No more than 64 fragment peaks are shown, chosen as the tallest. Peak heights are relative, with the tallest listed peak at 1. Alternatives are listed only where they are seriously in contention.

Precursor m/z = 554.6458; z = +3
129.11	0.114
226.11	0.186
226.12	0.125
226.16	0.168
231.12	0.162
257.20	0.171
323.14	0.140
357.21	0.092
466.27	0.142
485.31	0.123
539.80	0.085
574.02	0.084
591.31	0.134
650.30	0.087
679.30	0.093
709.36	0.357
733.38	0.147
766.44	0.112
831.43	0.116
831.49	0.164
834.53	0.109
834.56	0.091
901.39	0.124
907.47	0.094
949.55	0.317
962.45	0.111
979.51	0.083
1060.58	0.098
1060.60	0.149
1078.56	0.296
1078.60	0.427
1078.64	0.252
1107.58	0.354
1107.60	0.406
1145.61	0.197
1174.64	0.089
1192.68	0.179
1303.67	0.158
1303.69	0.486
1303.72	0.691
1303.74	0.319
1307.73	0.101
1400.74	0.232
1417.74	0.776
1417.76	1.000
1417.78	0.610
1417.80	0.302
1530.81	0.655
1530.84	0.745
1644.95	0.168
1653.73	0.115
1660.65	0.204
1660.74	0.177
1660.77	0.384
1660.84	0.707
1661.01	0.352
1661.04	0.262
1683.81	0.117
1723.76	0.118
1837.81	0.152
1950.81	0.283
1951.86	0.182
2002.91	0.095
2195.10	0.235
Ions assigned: 357.21 -> b3+ +DKL, 485.31 -> b4+ +K, 834.53 -> b7+ +HLV, 949.55 -> b8+ +D, 1078.60 -> b9+ +E, 539.80 -> b9++, 1303.69 -> b11+ +PQ, 1417.74 -> b12+ +N, 709.36 -> b12++, 1530.84 -> b13+ +L, 226.12 -> b2-H2O+, 466.27 -> b8-H2O++, 1060.58 -> b9-H2O+, 1400.74 -> b12-NH3+
Rank 1: DKLKHLVDEPQNLI
ID confidence: 99%
Mods: none
Error: +0.5 ppm
Share of listed intensity explained: 26%
Bond coverage: 8 of 13
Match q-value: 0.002
Measured neutral mass: 1660.916 Da

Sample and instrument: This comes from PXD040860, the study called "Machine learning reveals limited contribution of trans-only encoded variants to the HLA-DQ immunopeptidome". The sample is from Homo sapiens. Conditions of this sample: run type: fraction series; strain: IHW09063; material: HLA-homozygous B lymphoblastoid cells; medium: RPMI with 15% fetal bovine serum and sodium pyruvate; extract: HLA-DQ-bound peptides (SPVL3 antibody affinity eluate); fraction: RP-HPLC fraction 21. The samples were not digested with a protease. Spectra from TripleTOF 5600.